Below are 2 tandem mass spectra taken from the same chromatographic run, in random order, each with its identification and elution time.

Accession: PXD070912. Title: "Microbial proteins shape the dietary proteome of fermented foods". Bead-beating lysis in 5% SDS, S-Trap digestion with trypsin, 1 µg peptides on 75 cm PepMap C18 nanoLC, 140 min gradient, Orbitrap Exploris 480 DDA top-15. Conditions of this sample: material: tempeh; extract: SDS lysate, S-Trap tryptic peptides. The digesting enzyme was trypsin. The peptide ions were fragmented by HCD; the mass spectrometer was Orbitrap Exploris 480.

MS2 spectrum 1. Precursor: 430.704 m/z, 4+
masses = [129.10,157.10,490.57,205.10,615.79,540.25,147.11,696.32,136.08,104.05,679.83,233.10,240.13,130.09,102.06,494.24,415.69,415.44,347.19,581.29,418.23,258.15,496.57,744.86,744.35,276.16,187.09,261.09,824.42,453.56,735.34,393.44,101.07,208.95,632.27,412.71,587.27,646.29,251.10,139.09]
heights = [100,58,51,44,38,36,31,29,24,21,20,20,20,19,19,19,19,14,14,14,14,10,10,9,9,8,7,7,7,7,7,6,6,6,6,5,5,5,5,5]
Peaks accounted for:
* 147.11 = y1 +K
* 276.16 = y2 +E
* 347.19 = y3 +A
* 418.23 = y4 +A
* 581.29 = y5 +Y
* 696.32 = y6 +D
* 824.42 = y7 +K
* 412.71 = y7++
* 494.24 = y8++ +Y
* 615.79 = y11++ +GGE
* 679.83 = y12++ +K
* 453.56 = y12+++
* 744.35 = y13++ +E
* 496.57 = y13+++
* 540.25 = y14+++ +M
* 233.10 = b2 +TM
* 129.10 = y1-H2O
* 130.09 = y1-NH3
* 258.15 = y2-H2O
* 735.34 = y13-H2O++
* 205.10 = a2
* 261.09 = internal-ME
* 102.06 = imm E
* 104.05 = imm M
* 136.08 = imm Y
* 744.86 = y13++ isotope
Possible sequences:
#1 TMEKGGEYKDYAAEK: high
RT: 34.8 min

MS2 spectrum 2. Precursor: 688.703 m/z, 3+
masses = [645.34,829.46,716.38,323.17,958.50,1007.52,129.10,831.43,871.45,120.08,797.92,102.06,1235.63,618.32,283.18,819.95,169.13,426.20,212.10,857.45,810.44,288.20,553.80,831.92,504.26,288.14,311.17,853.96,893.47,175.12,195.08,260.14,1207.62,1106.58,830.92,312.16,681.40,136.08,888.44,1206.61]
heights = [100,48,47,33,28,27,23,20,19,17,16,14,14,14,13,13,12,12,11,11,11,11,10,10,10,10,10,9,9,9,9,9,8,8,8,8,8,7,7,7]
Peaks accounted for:
* 175.12 = y1 +R
* 288.20 = y2 +I
* 645.34 = y5 +PME
* 323.17 = y5++
* 716.38 = y6 +A
* 829.46 = y7 +L
* 958.50 = y8 +E
* 819.95 = y14++
* 212.10 = b3 +GGP
* 311.17 = b4 +V
* 426.20 = b5 +D
* 893.47 = b9
* 1007.52 = b10 +N
* 504.26 = b10++
* 1106.58 = b11 +V
* 553.80 = b11++
* 1235.63 = b12 +E
* 618.32 = b12++
* 283.18 = a4
* 312.16 = internal-PVD
* 681.40 = internal-PKELNV
* 102.06 = imm E
Possible sequences:
#1 GGPVDPKELNVELAPMEIR: high
RT: 83.6 min